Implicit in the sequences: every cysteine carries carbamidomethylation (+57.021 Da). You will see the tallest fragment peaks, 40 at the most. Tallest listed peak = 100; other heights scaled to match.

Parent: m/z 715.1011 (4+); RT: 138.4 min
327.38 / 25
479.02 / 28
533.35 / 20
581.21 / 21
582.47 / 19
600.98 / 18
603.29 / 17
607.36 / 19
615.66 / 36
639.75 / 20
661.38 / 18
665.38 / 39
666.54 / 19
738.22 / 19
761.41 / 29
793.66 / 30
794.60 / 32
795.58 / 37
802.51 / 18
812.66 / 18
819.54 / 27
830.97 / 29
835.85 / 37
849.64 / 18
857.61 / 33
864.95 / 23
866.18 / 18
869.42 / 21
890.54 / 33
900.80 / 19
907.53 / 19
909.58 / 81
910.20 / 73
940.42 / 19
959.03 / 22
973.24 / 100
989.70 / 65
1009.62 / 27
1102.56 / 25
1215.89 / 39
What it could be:
1) HDIIGEFKVPMNTVDFGHVTEEWR with an M+1 precursor - 65%
2) HDIIGEFKVPMN(deam)TVDFGHVTEEWR - 20%
The extra dalton could be deamidation or an isotope peak.
Measured neutral mass: 2856.375 Da (M+1 peak)
Explained peaks, assuming the first: b16+++ (615.66), y16+++ (639.75), b6 (665.38), b6 isotope (666.54), y12++ (738.22), y20+++ (793.66), y13++ (795.58), y6-NH3 (802.51), b7 (812.66), y6 (819.54), y23+++ (907.53), y15++ (909.58), b8 (940.42), y16++ (959.03)

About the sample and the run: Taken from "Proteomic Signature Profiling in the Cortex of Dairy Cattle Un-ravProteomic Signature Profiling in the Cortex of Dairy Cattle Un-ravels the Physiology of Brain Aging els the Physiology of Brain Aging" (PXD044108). The biological source of the sample is Bos taurus. Sample details: material: brain cortex; health: healthy; treatment: aged (16-24 years). Digestion protease: trypsin. Run on LTQ Orbitrap, fragmented with CID. Fragment m/z values are accurate only to about 0.5.